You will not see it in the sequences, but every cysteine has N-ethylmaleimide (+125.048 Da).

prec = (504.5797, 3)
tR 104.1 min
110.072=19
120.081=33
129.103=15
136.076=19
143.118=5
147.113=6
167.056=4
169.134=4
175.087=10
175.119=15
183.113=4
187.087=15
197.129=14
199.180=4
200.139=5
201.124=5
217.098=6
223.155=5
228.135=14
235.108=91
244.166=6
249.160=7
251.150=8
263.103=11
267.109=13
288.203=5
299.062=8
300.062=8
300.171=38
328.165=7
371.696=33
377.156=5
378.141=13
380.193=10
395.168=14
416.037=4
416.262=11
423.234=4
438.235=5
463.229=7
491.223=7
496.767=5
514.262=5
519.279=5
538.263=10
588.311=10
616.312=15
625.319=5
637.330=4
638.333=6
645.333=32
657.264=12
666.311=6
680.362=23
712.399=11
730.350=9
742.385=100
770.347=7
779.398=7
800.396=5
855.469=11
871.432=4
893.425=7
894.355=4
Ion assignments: 175.12: y1+; 288.20: y2+; 416.26: y3+; 588.31: y5+; 645.33: y6+; 742.39: y7+; 371.70: y7++; 855.47: y8+; 496.77: y9++; 625.32: y11++; 263.10: b2+; 657.26: b5+; 770.35: b6+; 491.22: b9++; 514.26: y4-NH3+; 616.31: y11-H2O++; 235.11: a2+; 223.16: int. HL-CO; 251.15: int. HL; 267.11: int. EH; 377.16: int. QEH-H2O; 380.19: int. EHL; 395.17: int. QEH; 110.07: imm(H); 120.08: imm(F)
Top candidate: DFQEHLPGGDQIR
Conf.: firm
Alternatives: none
Mods: none; Theoretical neutral mass: 1510.7165 Da; Backbone bonds with an ion: 10 of 12; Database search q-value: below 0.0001; Source protein: Membrane-associated protein Hem (Hem, P55162); Position in protein: 941-953; Taxon: Drosophila melanogaster; Measured neutral mass: 1510.717 Da; Residues whose order the peaks leave open: D1-F2, Q3-E4

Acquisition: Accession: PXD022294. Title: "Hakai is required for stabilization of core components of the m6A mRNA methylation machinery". Species sampled: Drosophila melanogaster. The protease used was trypsin. Instrument: Q Exactive Plus; fragmentation: HCD.